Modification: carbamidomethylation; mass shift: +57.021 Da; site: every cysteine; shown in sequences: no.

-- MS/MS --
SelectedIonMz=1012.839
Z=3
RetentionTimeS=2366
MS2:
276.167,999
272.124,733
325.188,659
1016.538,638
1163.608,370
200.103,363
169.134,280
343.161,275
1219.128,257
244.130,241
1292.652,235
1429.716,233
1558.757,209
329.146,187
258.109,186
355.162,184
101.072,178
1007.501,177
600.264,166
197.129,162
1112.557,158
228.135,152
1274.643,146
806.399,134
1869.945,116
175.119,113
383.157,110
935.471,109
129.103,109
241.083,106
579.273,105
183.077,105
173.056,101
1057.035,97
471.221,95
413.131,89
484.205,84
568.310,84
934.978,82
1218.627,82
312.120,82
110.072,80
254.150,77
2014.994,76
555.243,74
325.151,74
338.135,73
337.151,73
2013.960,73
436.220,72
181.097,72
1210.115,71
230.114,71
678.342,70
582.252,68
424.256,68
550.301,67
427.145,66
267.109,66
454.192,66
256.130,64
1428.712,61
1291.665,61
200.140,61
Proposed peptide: DGVAQEPVQVGSPTIEHQ[Deamidated]FPLGAVTSDTR (0.95)
Mods: deamidation on Q18
Formula: C131H206N36O47
Monoisotopic mass: 3035.4836 Da
Intensity explained: 84%
Backbone bonds with an ion: 18 of 28
Neutral mass: 3035.495 Da
Peak identities: 276.167 [y2] | 272.124 [b3] | 325.188 [int PVQ] | 1016.538 [y10] | 1163.608 [y11] | 200.103 [int AQ] | 169.134 [int PV-CO] | 343.161 [b4] | 1219.128 [y23++] | 244.130 [a3] | 1292.652 [y12] | 1429.716 [y13] | 1558.757 [y14] | 329.146 [int AQE] | 258.109 [int QE] | 355.162 [int QEP] | 101.072 [immonium Q] | 1007.501 [y19++] | 600.264 [b6] | 197.129 [int PV] | 1112.557 [y21-NH3++] | 228.135 [int VQ] | 1274.643 [y12-H2O] | 806.399 [y8] | 1869.945 [y17] | 175.119 [y1] | 935.471 [y17++] | 579.273 [y5] | 173.056 [b2] | 1057.035 [y20++] | 471.221 [b5] | 568.310 [int PVQVGS] | 110.072 [immonium H] | 325.151 [b4-H2O] | 337.151 [int QEP-H2O] | 1210.115 [y23-H2O++] | 230.114 [int QE-CO] | 678.342 [y6] | 582.252 [b6-H2O] | 424.256 [int PVQV] | 267.109 [int EH] | 454.192 [b5-NH3] | 200.140 [int VQ-CO]

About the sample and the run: Taxon: Equus caballus. The proteins underwent trypsin digestion. Run on Q Exactive.